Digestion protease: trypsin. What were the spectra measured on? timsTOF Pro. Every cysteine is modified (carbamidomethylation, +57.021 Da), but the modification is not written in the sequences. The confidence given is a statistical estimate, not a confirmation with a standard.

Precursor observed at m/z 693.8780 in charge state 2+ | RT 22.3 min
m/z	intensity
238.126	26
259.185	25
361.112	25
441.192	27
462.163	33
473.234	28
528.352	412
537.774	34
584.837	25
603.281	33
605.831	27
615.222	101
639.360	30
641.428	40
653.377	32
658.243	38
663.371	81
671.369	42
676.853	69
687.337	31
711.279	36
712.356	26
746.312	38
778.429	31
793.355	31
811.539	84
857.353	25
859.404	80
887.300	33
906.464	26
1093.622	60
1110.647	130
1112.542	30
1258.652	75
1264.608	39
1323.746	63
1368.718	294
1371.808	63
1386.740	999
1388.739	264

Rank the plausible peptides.
EM[Oxidation]ANNGLIPGVKK (confident, 99%)

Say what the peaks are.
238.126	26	?
259.185	25	?
361.112	25	?
441.192	27	?
462.163	33	b4
473.234	28	?
528.352	412	y5
537.774	34	?
584.837	25	?
603.281	33	?
605.831	27	?
615.222	101	b6-H2O
639.360	30	?
641.428	40	y6
653.377	32	?
658.243	38	?
663.371	81	?
671.369	42	?
676.853	69	?
687.337	31	?
711.279	36	?
712.356	26	?
746.312	38	b7
778.429	31	?
793.355	31	?
811.539	84	y8
857.353	25	?
859.404	80	b8
887.300	33	?
906.464	26	?
1093.622	60	y11-NH3
1110.647	130	y11
1112.542	30	b11
1258.652	75	?
1264.608	39	?
1323.746	63	?
1368.718	294	?
1371.808	63	?
1386.740	999	prec
1388.739	264	?

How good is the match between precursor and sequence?
A theoretical m/z of 693.8741 puts the error at +5.6 ppm.

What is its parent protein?
Small ribosomal subunit protein uS14 (rpsN, A5FN08), residues 74 to 86.

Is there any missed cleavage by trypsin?
Yes; the enzyme missed 1, after K12.